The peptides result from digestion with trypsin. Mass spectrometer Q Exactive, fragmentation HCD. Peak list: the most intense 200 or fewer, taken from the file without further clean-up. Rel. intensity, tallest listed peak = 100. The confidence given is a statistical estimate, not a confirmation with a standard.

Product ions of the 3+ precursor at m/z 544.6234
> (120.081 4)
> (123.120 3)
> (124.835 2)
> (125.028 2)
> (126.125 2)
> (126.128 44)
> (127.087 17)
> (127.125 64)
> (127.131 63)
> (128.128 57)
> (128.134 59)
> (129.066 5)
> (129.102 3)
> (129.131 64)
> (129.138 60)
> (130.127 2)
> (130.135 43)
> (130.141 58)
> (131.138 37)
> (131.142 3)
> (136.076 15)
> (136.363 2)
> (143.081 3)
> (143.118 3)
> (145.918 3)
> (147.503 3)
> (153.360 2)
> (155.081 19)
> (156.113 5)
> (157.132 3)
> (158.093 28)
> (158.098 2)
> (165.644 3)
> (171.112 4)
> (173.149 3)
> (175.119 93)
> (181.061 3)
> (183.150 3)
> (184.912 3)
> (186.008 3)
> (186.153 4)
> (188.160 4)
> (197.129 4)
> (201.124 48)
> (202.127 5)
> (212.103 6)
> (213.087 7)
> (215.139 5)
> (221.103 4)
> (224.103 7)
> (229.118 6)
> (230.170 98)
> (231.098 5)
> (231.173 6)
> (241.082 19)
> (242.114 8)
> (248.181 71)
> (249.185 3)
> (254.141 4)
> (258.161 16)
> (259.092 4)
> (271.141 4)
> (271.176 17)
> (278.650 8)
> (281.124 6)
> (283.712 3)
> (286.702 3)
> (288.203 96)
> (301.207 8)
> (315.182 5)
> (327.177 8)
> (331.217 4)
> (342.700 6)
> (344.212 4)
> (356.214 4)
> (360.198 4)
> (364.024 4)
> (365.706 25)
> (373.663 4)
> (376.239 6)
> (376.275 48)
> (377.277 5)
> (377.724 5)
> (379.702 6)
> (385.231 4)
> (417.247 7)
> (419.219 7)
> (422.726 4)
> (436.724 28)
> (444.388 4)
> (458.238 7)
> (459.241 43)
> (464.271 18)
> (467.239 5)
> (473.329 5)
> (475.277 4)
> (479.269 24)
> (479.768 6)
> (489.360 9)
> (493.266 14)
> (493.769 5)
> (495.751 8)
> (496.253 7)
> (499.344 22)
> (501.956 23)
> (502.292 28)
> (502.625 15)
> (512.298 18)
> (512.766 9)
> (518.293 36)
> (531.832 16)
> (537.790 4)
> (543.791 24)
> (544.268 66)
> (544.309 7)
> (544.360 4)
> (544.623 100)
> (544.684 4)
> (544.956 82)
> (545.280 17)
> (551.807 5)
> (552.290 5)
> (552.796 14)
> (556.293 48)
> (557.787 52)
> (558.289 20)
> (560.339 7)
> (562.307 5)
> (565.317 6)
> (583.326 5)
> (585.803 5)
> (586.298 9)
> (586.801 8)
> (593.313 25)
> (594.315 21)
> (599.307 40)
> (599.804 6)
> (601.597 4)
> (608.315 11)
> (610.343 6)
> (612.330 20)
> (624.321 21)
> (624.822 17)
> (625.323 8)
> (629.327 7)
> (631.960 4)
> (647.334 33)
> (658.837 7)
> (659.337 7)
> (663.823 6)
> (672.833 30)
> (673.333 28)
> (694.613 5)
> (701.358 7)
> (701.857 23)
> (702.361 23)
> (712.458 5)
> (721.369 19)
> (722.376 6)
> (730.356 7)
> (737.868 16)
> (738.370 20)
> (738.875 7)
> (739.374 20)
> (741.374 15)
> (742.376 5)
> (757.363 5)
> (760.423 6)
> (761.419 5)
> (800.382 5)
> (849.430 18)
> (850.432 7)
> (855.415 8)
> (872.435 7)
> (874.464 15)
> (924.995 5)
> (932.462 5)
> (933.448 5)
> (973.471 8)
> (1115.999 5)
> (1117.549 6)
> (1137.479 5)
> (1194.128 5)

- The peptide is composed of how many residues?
  11 amino acid residues.

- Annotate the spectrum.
  175.12 (y1) | 288.20 (y2) | 417.25 (y3) | 518.29 (y4) | 647.33 (y5) | 760.42 (y6) | 874.46 (y7) | 1117.55 (y9) | 258.16 (b2^2+) | 315.18 (b3^2+) | 379.70 (b4^2+) | 872.44 (b5) | 436.72 (b5^2+) | 493.27 (b6^2+) | 557.79 (b7^2+) | 608.32 (b8^2+) | 672.83 (b9^2+) | 158.09 (y1-NH3) | 271.18 (y2-NH3) | 629.33 (y5-H2O) | 612.33 (b3-NH3) | 741.37 (b4-NH3) | 855.42 (b5-NH3) | 599.31 (b8-H2O^2+) | 663.82 (b9-H2O^2+) | 331.22 (a1) | 544.62 (precursor^3+) | 230.17 (intact tag) | 126.13 (reporter ion) | 126.13 (reporter ion) | 127.13 (reporter ion) | 127.13 (reporter ion) | 128.13 (reporter ion) | 128.13 (reporter ion) | 129.13 (reporter ion) | 129.14 (reporter ion) | 130.13 (reporter ion) | 130.14 (reporter ion) | 130.14 (reporter ion) | 131.14 (reporter ion) | 131.14 (reporter ion) | 231.17 (intact tag isotope) | 493.77 (b6^2+ isotope) | 544.96 (precursor^3+ isotope) | 558.29 (b7^2+ isotope) | 599.80 (b8-H2O^2+ isotope) | 673.33 (b9^2+ isotope) | 742.38 (b4-NH3 isotope) | 761.42 (y6 isotope)

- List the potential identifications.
  [TMT6plex]-ERNENLETELR (prob. 99%)